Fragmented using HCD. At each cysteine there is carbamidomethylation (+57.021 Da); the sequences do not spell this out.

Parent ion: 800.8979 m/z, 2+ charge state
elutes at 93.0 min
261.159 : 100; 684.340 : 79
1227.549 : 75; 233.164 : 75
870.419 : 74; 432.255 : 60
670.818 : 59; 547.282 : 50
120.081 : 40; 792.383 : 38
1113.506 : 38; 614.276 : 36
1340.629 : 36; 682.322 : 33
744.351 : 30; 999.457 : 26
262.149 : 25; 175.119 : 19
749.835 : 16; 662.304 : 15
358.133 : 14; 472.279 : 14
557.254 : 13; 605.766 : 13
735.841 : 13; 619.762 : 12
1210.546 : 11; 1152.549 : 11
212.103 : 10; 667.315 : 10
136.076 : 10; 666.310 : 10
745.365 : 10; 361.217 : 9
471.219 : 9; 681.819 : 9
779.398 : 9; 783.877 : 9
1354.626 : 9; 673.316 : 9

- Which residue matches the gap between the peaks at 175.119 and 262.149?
  The spacing of 87.030 matches serine (S), whose residue mass is 87.032.

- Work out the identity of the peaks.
  120.081	Imm-F
175.119	y1
233.164	a2
261.159	b2
262.149	y2
358.133	int. NNE
361.217	y3
432.255	y4
471.219	int. INNE
547.282	y5
557.254	y9++
605.766	y10-NH3++
614.276	y10++
662.304	y11-NH3++
667.315	y6-NH3
670.818	y11++
684.340	y6
735.841	y12-NH3++
744.351	y12++
792.383	precursor-NH3++
870.419	y7
999.457	y8
1113.506	y9
1227.549	y10
1340.629	y11

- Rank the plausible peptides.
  {"IFINNEWHDAVSR": "99%"}

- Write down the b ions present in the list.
  b2.